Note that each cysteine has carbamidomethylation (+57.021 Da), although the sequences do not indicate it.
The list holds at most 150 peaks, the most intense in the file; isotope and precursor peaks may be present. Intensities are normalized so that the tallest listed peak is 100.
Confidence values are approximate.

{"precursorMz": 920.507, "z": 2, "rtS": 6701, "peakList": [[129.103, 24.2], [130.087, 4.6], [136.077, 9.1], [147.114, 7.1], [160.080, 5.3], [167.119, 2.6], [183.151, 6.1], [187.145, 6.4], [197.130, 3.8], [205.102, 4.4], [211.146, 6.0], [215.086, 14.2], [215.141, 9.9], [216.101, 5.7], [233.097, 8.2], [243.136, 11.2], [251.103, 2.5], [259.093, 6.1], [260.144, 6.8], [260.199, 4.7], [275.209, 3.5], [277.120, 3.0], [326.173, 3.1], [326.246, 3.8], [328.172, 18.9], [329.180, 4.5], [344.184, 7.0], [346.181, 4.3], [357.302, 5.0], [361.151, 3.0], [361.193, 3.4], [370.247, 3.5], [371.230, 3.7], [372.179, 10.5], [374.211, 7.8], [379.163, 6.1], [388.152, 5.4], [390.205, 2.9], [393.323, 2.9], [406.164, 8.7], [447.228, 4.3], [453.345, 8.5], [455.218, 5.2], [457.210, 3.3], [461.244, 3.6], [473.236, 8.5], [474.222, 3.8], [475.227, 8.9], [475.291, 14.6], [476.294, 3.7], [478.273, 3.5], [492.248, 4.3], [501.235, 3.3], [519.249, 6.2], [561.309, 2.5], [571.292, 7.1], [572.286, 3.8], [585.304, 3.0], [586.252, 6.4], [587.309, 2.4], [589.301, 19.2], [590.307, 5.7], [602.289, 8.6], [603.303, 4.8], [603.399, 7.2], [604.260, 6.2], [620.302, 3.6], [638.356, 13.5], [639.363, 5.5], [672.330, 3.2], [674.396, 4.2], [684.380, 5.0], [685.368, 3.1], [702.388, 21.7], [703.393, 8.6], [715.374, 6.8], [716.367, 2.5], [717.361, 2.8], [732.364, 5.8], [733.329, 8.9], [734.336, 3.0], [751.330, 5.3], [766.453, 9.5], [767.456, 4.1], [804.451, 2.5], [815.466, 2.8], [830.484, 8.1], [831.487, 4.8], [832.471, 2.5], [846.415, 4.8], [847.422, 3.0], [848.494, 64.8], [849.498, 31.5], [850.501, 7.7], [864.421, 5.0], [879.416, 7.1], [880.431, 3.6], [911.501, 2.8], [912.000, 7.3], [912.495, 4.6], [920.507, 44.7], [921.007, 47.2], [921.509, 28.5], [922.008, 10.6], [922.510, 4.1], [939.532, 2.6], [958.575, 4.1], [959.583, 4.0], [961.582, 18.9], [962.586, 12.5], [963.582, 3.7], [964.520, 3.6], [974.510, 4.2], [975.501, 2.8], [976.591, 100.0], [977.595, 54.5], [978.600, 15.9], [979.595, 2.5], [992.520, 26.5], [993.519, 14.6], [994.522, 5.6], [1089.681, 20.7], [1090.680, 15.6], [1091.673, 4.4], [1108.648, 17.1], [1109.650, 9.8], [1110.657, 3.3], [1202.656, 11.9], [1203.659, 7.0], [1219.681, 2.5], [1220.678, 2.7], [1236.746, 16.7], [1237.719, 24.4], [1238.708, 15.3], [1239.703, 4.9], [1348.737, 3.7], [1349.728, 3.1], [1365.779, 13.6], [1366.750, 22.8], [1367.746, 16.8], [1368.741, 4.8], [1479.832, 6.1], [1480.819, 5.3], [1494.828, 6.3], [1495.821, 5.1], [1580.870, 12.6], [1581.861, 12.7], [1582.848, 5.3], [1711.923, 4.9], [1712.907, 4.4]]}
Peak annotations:
m/z 848.494: y7
m/z 921.007: prec^2 M+1
m/z 920.507: prec^2
m/z 849.498: y7 M+1
m/z 921.509: prec^2 M+2
m/z 992.520: b8
m/z 129.103: y1-18
m/z 1366.750: y11
m/z 702.388: internal PIYSQI
m/z 589.301: internal PIYSQ
m/z 328.172: internal MTL-18
m/z 961.582: y8
m/z 1108.648: y9
m/z 1367.746: y11 M+1
m/z 993.519: b8 M+1
m/z 475.291: y4
m/z 638.356: y5
m/z 1581.861: y13 M+1
m/z 1580.870: y13
m/z 962.586: y8 M+1
m/z 1202.656: b10
m/z 922.008: prec^2 M+3
m/z 372.179: internal LEE
m/z 1109.650: y9 M+1
m/z 136.077: imm Y
m/z 475.227: internal MTLE
m/z 406.164: internal EEF
m/z 703.393: internal PIYSQI M+1
m/z 830.484: y7-18
m/z 374.211: internal PIY
m/z 850.501: y7 M+2
m/z 912.000: prec-17^2
m/z 147.114: y1
m/z 1203.659: b10 M+1
m/z 344.184: internal TLE
m/z 260.144: b2
m/z 519.249: internal LEEF
m/z 379.163: internal YSQ
m/z 1479.832: y12
m/z 732.364: b6
m/z 590.307: internal PIYSQ M+1
m/z 994.522: b8 M+2
m/z 639.363: y5 M+1
m/z 388.152: internal EEF-18
m/z 1711.923: y14
m/z 1368.741: y11 M+2
m/z 831.487: y7-18 M+1
m/z 260.199: y2
m/z 130.087: y1-17
m/z 912.495: prec-17^2 M+1
m/z 492.248: internal IYSQ
m/z 346.181: internal MTL
m/z 974.510: b8-18
m/z 371.230: y3-17
m/z 963.582: y8 M+2
m/z 1348.737: y11-18
m/z 476.294: y4 M+1
m/z 964.520: a8
m/z 461.244: internal PIYS
m/z 370.247: y3-18
m/z 361.193: b3
m/z 1110.657: y9 M+2
m/z 1349.728: y11-18 M+1
m/z 326.173: internal TLE-18
m/z 585.304: b5-18
m/z 361.151: internal YSQ-18
m/z 390.205: internal EFL
m/z 975.501: b8-17
m/z 911.501: prec-18^2
m/z 1220.678: y10-17
m/z 1219.681: y10-18
Candidates:
1) KMTLEEFLPIYSQIK (0.98)
Explained intensity: 55%
Bonds covered: 11 of 14

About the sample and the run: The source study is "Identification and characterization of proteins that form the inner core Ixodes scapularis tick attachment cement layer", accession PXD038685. Species in the dataset: Ixodes scapularis and Oryctolagus cuniculus. Conditions of this sample: extract: urea protein extract, trypsin digest. Digestion protease: trypsin. These spectra were measured on Q Exactive HF.